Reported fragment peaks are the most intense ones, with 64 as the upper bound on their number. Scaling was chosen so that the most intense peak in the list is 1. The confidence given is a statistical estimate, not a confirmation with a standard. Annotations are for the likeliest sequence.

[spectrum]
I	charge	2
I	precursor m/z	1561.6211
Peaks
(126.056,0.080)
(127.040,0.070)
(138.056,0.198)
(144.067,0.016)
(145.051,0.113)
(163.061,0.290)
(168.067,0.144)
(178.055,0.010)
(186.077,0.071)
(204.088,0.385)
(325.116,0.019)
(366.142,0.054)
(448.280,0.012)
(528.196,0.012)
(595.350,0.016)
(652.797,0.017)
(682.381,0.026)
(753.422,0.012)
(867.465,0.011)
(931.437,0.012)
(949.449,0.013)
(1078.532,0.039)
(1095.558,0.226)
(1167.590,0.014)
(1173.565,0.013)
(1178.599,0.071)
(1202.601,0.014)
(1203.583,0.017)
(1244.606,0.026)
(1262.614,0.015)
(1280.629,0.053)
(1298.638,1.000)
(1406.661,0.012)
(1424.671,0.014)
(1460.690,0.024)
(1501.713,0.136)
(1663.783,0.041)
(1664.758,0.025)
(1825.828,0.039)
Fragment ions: {"448.280": "y4", "595.350": "y5 +F", "682.381": "y6 +S", "753.422": "y7 +A", "867.465": "y8 +N", "949.449": "b9", "931.437": "b9-H2O", "138.056": "ox HexNAc fragment", "144.067": "ox HexNAc fragment", "168.067": "ox HexNAc-2H2O", "186.077": "ox HexNAc-H2O", "204.088": "ox HexNAc", "366.142": "ox HexHexNAc", "528.196": "ox Hex2HexNAc", "1095.558": "Y0", "1298.638": "Y1", "1501.713": "Y2", "1663.783": "Y3", "1825.828": "Y4"}
Peptide call: MPN(+2026.69)ASFSTLK
Estimated confidence: probable
Modified residues: an N-glycan of composition HexNAc2Hex10 on N3; Calculated mass: 3121.2300 Da; Error: -0.8 ppm; Explained intensity: 72%; Order taken from the database: M1-P2, S7-L9

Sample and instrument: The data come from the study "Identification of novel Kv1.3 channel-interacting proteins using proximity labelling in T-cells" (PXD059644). Organism: Homo sapiens. Experimental condition: strain: Jurkat clone E6-1; material: cells; medium: RPMI-1640 with 10% FBS. Proteolysis: trypsin. Measurements were performed with Q Exactive as the instrument. Fragments with a clear isotope pattern were recalculated as singly charged ions.